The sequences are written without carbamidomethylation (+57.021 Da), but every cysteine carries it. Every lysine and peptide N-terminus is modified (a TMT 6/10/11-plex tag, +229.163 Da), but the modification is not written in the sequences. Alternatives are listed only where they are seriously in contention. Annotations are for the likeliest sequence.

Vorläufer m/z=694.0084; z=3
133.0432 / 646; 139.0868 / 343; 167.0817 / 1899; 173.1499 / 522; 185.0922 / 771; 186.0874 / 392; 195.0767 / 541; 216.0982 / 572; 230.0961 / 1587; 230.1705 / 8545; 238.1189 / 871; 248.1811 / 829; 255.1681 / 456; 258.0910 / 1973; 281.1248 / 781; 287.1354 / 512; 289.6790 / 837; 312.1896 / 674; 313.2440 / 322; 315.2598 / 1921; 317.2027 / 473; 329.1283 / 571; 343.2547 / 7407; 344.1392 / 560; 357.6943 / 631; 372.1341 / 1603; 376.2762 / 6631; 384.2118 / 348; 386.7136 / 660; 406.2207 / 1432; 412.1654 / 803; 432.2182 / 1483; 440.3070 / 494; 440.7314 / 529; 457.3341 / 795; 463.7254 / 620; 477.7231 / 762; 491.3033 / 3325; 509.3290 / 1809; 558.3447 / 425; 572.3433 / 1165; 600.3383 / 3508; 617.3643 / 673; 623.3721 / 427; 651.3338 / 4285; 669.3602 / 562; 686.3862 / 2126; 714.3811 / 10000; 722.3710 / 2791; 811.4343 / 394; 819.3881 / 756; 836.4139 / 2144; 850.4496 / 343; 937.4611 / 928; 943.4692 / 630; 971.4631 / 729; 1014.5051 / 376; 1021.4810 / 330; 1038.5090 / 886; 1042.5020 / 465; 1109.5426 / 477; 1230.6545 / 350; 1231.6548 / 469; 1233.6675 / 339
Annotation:
376.2762	y1
491.3033	y2
651.3338	y3
722.3710	y4
836.4139	y5
937.4611	y6
1038.5090	y7
1109.5426	y8
343.2547	b1
440.3070	b2
600.3383	b3
714.3811	b4
811.4343	b5
971.4631	b6
1042.5020	b7
819.3881	y5-NH3
1021.4810	y7-NH3
315.2598	a1
572.3433	a3
686.3862	a4
943.4692	a6
1014.5051	a7
186.0874	NA internal
216.0982	TN internal
230.0961	PC-CO internal
258.0910	PC internal
287.1354	TNA internal
329.1283	PCA internal
372.1341	PCN internal
133.0432	C(cam) immonium
230.1705	intact tag
Peptide candidates: {"LPCNPCATTNACDK": "99%"}
Modifications: only the fixed ones; Molecular formula: C79[13C]8H144N22[15N]2O28S3; Monoisotopic mass: 2078.9953 Da; Cleavages seen: 13 of 13; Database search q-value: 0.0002; Observed mass: 2079.003 Da; Residues the ladder does not order: none

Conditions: The sample was taken from Mus musculus. Sample details: material: spinal cord, Triton X-100 insoluble fraction; extract: 0.5% Triton X-100 insoluble fraction. The digesting enzyme was trypsin. The instrument in this experiment was Orbitrap Fusion Lumos.